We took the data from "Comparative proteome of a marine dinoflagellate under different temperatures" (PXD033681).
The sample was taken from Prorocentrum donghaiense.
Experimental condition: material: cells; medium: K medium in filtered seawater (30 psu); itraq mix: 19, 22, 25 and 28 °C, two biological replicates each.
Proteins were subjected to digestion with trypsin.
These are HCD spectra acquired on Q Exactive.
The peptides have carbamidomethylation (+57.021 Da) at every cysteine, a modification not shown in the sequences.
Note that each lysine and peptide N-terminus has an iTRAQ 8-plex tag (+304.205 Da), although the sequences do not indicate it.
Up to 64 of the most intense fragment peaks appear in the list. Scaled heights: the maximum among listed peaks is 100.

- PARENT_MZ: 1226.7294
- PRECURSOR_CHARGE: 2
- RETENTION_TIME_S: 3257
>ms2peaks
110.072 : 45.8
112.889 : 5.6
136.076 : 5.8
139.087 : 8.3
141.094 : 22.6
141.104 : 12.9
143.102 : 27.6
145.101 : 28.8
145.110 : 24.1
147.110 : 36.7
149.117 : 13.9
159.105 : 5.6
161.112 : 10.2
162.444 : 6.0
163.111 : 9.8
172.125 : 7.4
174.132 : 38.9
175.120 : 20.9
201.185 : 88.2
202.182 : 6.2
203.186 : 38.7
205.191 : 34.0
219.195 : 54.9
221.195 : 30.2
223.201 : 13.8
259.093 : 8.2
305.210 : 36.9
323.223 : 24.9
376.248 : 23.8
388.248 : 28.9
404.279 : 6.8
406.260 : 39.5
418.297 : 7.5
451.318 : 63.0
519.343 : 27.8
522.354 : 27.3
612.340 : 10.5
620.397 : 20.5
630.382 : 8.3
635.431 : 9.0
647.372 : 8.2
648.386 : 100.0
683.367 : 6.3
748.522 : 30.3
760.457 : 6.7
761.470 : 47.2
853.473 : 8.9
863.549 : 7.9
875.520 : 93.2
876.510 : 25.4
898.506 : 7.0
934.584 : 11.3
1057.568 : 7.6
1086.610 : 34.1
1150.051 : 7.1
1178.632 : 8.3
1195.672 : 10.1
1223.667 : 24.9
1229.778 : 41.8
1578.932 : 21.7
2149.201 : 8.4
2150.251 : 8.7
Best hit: TLEINPNHPVVADLLAK [strong, 90%]
PTMs: only the fixed ones; Molecular formula: C97[13C]14H186N28[15N]2O31; Calculated mass: 2451.4311 Da; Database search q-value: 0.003; Observed mass: 2451.444 Da
Annotation:
  451.318 y1+
  522.354 y2+
  635.431 y3+
  748.522 y4+
  863.549 y5+
  934.584 y6+
  1229.778 y9+
  406.260 b1+
  519.343 b2+
  648.386 b3+
  761.470 b4+
  875.520 b5+
  1086.610 b7+
  1223.667 b8+
  612.340 b8++
  630.382 b3-H2O+
  620.397 a3+
  1195.672 a8+
  110.072 H immonium
  305.210 intact tag